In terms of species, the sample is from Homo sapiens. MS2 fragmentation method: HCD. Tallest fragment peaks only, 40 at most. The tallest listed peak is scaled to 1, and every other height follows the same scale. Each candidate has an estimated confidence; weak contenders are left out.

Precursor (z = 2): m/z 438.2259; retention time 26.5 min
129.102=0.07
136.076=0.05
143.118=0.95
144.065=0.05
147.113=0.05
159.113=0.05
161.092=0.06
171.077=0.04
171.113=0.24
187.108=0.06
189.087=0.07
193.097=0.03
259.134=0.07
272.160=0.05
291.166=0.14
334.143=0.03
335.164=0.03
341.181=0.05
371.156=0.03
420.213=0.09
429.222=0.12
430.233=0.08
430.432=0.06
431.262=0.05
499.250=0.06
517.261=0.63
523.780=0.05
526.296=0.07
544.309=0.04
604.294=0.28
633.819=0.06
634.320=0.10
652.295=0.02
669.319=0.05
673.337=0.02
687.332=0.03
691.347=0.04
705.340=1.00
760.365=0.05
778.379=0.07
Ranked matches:
#1 GITSPEGSK (high, 99%)
Modifications: none
Theoretical neutral mass: 874.4396 Da
Bond coverage: 5 of 8
Neutral mass: 874.437 Da
Residues whose order the peaks leave open: G1-I2, P5-E6, G7-S8
Peak identities:
129.102=0.07 y1-H2O
136.076=0.05 unknown
143.118=0.95 a2
144.065=0.05 unknown
147.113=0.05 y1
159.113=0.05 unknown
161.092=0.06 int(TS-CO)
171.077=0.04 int(TS-H2O)
171.113=0.24 b2
187.108=0.06 unknown
189.087=0.07 int(TS)
193.097=0.03 unknown
259.134=0.07 y5++
272.160=0.05 b3
291.166=0.14 y3
334.143=0.03 unknown
335.164=0.03 unknown
341.181=0.05 b4-H2O
371.156=0.03 int(SPEG)
420.213=0.09 unknown
429.222=0.12 parent-H2O++
430.233=0.08 unknown
430.432=0.06 unknown
431.262=0.05 unknown
499.250=0.06 y5-H2O
517.261=0.63 y5
523.780=0.05 unknown
526.296=0.07 unknown
544.309=0.04 unknown
604.294=0.28 y6
633.819=0.06 unknown
634.320=0.10 unknown
652.295=0.02 unknown
669.319=0.05 unknown
673.337=0.02 unknown
687.332=0.03 y7-H2O
691.347=0.04 unknown
705.340=1.00 y7
760.365=0.05 unknown
778.379=0.07 unknown